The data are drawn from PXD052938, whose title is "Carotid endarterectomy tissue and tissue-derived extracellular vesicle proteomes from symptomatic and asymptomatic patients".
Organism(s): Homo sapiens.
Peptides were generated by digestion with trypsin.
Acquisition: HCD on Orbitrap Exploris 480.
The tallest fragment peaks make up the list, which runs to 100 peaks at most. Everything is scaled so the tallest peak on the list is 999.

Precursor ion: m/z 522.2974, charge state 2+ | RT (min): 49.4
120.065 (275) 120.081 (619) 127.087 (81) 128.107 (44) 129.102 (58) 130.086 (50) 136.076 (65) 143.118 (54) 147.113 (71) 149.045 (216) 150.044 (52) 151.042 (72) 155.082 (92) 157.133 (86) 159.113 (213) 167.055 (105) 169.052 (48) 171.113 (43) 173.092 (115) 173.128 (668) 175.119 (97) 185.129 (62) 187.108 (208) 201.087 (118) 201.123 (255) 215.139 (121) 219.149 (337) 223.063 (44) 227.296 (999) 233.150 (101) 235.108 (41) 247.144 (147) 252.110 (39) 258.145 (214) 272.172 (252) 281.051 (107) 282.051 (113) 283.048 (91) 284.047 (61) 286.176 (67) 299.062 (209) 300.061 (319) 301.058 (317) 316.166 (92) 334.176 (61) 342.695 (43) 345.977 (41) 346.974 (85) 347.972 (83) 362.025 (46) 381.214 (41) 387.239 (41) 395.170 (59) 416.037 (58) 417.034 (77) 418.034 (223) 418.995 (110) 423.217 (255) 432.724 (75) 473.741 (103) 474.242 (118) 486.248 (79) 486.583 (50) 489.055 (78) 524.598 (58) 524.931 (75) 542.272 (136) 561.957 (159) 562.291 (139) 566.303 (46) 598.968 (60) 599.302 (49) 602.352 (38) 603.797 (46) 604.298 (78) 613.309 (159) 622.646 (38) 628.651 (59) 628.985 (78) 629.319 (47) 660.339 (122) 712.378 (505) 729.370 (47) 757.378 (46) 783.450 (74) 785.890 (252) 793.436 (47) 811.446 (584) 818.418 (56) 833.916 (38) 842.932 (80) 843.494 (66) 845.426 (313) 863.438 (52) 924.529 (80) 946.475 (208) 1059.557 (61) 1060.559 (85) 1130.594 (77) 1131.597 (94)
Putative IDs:
1. GTVHFAVVIT | 0.99
PTMs: none; Monoisotopic mass: 1042.5811 Da; Intensity explained: 22%; Bonds covered: 6 of 9; From protein: Collagen alpha-2(VI) chain (COL6A2, P12110); Taxon: Homo sapiens; Termini: one end was not made by the enzyme; Order not shown by the fragments: G1-V3, H4-F5
Fragment matches: [(120.065, "y1+ +T"), (233.150, "y2+ +I"), (258.145, "b3+ +GTV"), (542.272, "b5+ +HF"), (613.309, "b6+ +A"), (712.378, "b7+ +V"), (811.446, "b8+ +V"), (924.529, "b9+ +I"), (215.139, "y2-H2O+"), (793.436, "b8-H2O+"), (783.450, "a8+"), (120.081, "F immonium")]